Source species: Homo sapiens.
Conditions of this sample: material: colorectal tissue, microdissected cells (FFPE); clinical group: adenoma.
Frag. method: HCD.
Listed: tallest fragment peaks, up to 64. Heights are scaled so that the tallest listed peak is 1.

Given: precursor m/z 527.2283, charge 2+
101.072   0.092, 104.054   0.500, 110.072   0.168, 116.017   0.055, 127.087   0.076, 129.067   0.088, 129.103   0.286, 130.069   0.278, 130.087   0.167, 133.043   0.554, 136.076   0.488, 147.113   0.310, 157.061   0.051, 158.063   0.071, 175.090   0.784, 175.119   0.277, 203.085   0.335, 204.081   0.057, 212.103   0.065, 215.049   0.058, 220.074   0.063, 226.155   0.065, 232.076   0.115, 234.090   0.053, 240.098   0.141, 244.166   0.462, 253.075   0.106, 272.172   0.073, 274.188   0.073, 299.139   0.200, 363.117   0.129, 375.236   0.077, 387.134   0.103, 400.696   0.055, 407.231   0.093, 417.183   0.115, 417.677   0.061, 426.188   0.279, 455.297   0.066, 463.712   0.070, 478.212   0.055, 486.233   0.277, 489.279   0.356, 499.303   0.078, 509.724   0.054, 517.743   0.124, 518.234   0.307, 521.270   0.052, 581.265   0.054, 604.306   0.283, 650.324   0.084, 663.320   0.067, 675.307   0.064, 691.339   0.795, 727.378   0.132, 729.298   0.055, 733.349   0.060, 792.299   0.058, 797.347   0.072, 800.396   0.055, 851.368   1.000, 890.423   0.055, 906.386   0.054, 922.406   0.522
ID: MAC(cam)SDNTVR
Match confidence: 99%
Other possibilities: nothing close
Modifications: carbamidomethylation on C3
Formula: C39H68N14O16S2
Explained intensity: 53%
Cleavages seen: 8 of 8
Protein match: Mannose-6-phosphate isomerase (MPI, P34949)
Organism: Homo sapiens
Stretches of unproven order: none
Marked peaks: y1 at 175.119; y2 at 274.188; y3 at 375.236; y4 at 489.279; y5 at 604.306; y6 at 691.339; y7 at 851.368; y7^2 at 426.188; y8 at 922.406; b2 at 203.085; b3 at 363.117; y7-18^2 at 417.183; y7-17^2 at 417.677; a2 at 175.090; int AC(cam)-28 at 204.081; int AC(cam) at 232.076; imm M at 104.054; imm C(cam) at 133.043